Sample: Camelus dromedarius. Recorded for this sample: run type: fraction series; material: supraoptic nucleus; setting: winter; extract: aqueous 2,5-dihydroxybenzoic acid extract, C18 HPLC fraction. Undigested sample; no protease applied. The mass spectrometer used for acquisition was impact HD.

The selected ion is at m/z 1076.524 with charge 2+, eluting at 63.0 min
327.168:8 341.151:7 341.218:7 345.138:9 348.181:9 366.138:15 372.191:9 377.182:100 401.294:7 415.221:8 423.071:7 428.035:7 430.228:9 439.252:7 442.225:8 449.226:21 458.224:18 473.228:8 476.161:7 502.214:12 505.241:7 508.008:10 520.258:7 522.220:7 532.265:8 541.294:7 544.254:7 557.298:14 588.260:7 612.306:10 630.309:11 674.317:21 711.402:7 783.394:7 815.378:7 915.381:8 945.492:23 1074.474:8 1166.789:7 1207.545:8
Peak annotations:
  945.492 y9
  449.226 y4
  458.224 b4
  557.298 b5
  430.228 a4
  348.181 y3
  345.138 b3
  415.221 int(ATLE)
  327.168 int(TPQ)
  1207.545 b10
  520.258 y5
  815.378 b7
  522.220 int(EQYT)
Best match: TNEIVEEQYTPQSLATLES (0.90)
Molecular formula: C92H146N22O37; Bond coverage: 8 of 18; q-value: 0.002; From protein: Secretogranin-2 (Cadr_000007419, A0A5N4E709); Protein positions: 184-202; Species: Camelus dromedarius; Precursor neutral mass: 2151.033 Da; Residues whose order the peaks leave open: T1-E3, Q8-T10, P11-L14, L17-S19